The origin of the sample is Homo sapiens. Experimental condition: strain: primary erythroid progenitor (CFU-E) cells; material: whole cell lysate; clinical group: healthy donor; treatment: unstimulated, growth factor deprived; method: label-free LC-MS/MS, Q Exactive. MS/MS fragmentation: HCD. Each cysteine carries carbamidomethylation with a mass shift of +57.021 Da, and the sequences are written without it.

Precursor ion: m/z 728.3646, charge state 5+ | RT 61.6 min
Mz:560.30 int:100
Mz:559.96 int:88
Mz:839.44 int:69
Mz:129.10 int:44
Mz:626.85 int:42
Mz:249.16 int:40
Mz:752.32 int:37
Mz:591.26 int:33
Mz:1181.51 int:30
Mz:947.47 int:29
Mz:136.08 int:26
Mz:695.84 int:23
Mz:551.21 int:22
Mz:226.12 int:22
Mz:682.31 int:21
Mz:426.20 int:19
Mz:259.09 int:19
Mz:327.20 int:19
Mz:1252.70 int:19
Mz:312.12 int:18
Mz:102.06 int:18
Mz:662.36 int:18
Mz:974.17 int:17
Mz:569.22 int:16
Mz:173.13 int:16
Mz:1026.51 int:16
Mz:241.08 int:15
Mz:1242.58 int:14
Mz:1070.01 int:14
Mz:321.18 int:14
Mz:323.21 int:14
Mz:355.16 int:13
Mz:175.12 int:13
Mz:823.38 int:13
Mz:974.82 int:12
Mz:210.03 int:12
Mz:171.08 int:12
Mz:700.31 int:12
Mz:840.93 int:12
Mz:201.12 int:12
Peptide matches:
  EEASTSLPTKPTQGASSASEPQEAPPKPAEDKKKD isolated at M+1 (60%)
Fragment assignments:
ion	m/z
y11	1252.70
y11²⁺	626.85
y12²⁺	662.36
y15²⁺	839.44
y15³⁺	559.96
y17²⁺	947.47
y19²⁺	1026.51
y20²⁺	1070.01
b2	259.09
b2-H2O	241.08
b3-H2O	312.12
b7-H2O	700.31
a1	102.06
int(PPK)	323.21
int(PTK)	327.20
int(EPQ)	355.16
int(PQEA)	426.20
y15³⁺ iso1	560.30